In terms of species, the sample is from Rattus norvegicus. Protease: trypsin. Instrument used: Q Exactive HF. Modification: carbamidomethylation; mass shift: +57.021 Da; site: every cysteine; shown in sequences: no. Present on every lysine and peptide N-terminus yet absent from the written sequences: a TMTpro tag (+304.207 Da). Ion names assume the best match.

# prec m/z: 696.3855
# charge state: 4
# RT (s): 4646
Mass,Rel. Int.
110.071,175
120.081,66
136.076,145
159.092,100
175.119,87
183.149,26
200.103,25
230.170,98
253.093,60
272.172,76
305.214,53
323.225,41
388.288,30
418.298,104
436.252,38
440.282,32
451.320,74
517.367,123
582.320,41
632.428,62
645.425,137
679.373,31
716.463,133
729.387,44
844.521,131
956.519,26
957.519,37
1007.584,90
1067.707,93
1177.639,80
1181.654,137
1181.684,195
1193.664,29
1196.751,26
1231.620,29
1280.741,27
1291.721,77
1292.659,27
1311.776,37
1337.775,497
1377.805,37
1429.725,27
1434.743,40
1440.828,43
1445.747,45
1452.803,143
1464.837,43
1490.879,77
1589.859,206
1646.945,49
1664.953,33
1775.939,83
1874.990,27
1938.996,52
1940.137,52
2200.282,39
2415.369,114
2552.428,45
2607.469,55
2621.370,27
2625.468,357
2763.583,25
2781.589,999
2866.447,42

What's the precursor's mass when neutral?
2781.513 Da, obtained as 4 × (m/z − 1.00728).

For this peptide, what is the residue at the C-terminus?
Arginine, symbol R.

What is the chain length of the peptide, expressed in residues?
17 residues.

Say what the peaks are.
[(110.071, "immonium H"), (136.076, "immonium Y"), (159.092, "immonium W"), (175.119, "y1"), (305.214, "cleaved tag"), (418.298, "b1"), (517.367, "b2"), (645.425, "b3"), (716.463, "b4"), (844.521, "b5"), (1007.584, "b6"), (1193.664, "b7"), (1337.775, "y8"), (1445.747, "b9"), (1452.803, "y9"), (1589.859, "y10"), (1775.939, "y11"), (1938.996, "y12")]

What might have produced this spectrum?
LVQAQYWHDPIKEEVYR
Certainty: almost certain

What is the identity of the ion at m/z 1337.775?
Assignment for m/z 1337.775: y8, i.e. the last 8 residues (PIKEEVYR), charge 1+.

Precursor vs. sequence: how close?
That is an error of +1.1 ppm, since the calculated m/z is 696.3848.

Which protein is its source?
Palmitoyl-protein thioesterase 1 (Ppt1, P45479), residues 180 to 196.